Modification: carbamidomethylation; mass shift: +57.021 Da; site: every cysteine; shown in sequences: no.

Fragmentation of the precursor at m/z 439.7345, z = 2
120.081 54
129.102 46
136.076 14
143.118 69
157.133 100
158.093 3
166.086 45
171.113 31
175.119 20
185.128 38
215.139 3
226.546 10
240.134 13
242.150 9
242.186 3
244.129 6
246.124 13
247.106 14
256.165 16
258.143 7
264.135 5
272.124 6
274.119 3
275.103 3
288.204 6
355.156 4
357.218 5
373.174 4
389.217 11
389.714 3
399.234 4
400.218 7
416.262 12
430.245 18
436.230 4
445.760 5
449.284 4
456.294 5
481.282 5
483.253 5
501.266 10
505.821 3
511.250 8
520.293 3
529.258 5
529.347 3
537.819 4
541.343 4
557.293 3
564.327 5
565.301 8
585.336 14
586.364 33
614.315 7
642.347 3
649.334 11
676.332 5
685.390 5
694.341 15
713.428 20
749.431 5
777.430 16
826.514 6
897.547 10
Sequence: ALEKDGVF
Estimated confidence: low
Other possibilities: AIEKDGVF (low)
Leucine and isoleucine cannot be told apart here.
Precursor neutral mass: 877.454 Da
Peak labels, taking the likeliest candidate:
120.08,imm F
157.13,a2
166.09,y1
185.13,b2
272.12,DGV internal
373.17,EKD internal
400.22,KDGV internal
557.29,b5
565.30,y5
614.32,b6
676.33,y6-H2O
694.34,y6

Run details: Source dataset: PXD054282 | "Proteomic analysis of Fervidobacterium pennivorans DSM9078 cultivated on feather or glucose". The sample was sourced from Fervidobacterium pennivorans DSM 9078. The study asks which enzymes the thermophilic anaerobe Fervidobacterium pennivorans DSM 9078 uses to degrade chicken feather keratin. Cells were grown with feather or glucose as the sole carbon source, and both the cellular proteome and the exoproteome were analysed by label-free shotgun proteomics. Recorded for this sample: strain: DSM 9078; genome: CP003260. Enzyme used for proteolysis: trypsin. The peptides were measured on Orbitrap Exploris 480.